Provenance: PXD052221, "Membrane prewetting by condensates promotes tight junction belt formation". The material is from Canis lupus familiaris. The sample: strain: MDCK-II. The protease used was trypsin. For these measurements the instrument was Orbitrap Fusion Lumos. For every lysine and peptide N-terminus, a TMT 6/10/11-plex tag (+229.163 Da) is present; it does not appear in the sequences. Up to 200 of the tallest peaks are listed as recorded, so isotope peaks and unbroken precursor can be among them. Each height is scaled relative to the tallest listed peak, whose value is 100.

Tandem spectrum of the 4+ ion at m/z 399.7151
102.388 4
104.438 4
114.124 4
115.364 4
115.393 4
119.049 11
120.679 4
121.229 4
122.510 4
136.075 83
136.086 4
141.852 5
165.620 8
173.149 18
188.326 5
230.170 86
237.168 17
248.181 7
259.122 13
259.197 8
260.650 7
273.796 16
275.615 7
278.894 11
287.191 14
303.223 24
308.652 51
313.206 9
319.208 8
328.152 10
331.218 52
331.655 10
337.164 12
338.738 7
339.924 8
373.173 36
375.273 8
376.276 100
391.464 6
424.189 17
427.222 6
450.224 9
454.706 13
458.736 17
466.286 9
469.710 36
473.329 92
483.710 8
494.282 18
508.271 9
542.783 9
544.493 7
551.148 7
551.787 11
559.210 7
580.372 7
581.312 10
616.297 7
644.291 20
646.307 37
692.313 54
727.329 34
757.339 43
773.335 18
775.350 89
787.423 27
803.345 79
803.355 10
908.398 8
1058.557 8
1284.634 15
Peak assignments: 136.08 [immonium Y]; 230.17 [tag ion]; 237.17 [y2^2+]; 303.22 [a1]; 331.22 [b1]; 376.28 [y1]; 450.22 [y5-NH3^2+]; 458.74 [y5^2+]; 466.29 [a2]; 473.33 [y2]; 494.28 [b2]; 508.27 [y6^2+]; 542.78 [y7-H2O^2+]; 551.79 [y7^2+]; 581.31 [b3]
First choice: TYSVEYLPK with a calcium ion in place of two protons (+37.947 Da) (unlocalised), probable
Protein match: Filamin B (FLNB, A0A8C0PEU4) | Organism: Canis lupus | Precursor neutral mass: 1594.831 Da